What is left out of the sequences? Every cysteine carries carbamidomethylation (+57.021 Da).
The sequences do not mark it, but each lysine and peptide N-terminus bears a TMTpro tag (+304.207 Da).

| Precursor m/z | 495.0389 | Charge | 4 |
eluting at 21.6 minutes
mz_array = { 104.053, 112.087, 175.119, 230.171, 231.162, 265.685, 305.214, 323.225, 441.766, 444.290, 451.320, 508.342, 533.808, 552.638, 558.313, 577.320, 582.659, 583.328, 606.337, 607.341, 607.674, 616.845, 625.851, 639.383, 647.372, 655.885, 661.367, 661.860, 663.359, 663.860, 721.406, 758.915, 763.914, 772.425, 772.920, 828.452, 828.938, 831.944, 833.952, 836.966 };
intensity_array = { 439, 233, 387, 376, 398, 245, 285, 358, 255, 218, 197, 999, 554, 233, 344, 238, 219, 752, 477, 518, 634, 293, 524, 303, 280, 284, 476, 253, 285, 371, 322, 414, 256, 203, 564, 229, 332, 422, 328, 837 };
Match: RPAGGRPSPSAMGK [high, 90%]
PTMs: only the fixed ones
Chemical formula: C72[13C]14H147N23[15N]4O23S
Calculated mass: 1976.1235 Da
Precursor mass error: +1.5 ppm
Share of listed intensity explained: 35%
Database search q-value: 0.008
Measured neutral mass: 1976.126 Da
Order not fixed by the main ion series: P2-A11
Peak annotations: 508.342 is y2 | 533.808 is b8-NH3++ | 625.851 is b10-NH3++ | 661.367 is b11-NH3++ | 104.053 is Imm-M | 758.915 is y13++ | 231.162 is b1++ | 639.383 is y3 | 305.214 is intact tag | 763.914 is b13++ | 441.766 is b6-NH3++ | 112.087 is Imm-R-NH3 | 451.320 is y1

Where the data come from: Sample details: organism: Homo sapiens; influenza A virus; strain: A549; material: cells; fraction: F14. Enzymatic digestion was performed using trypsin. Fragment ions were generated by HCD.